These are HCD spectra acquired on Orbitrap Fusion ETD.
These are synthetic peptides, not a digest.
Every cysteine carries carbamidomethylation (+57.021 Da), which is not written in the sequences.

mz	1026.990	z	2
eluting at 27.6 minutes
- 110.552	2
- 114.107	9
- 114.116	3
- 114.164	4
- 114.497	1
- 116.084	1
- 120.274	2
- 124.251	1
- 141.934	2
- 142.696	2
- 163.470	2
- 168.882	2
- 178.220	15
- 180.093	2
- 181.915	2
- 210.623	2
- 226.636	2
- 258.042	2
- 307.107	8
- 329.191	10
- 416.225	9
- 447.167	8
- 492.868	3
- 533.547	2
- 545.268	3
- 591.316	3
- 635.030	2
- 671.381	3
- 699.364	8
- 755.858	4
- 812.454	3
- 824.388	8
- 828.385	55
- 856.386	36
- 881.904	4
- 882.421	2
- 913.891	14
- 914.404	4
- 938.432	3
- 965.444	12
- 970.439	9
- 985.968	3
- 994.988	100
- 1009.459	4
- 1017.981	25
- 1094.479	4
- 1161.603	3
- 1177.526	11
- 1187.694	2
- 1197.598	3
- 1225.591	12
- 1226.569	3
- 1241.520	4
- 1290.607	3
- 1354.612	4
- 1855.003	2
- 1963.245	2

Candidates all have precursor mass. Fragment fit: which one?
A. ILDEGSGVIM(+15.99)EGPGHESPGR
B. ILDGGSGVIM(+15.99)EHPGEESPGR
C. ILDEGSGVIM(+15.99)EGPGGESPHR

B. Looking at matched b and y ions, we get 6 for A, 15 for B and 3 for C.

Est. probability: 0.99
Annotation: y3 = 329.191, y4 = 416.225, y5 = 545.268, a8 = 671.381, b8 = 699.364, y14(2+) = 755.858, b9 = 812.454, y17-CH4SO(2+) = 824.388, y8 = 828.385, y17(2+) = 856.386, y18-CH4SO(2+) = 881.904, y18(2+) = 913.891, y18(2+) M+1 = 914.404, y19-CH4SO(2+) = 938.432, y9 = 965.444, y19(2+) = 970.439, precursor-CH4SO(2+) = 994.988, precursor-H2O(2+) = 1017.981, y10 = 1094.479, b12-CH4SO = 1161.603, y11-CH4SO = 1177.526, a12 = 1197.598, b12 = 1225.591, y11 = 1241.520, y12-CH4SO = 1290.607, y12 = 1354.612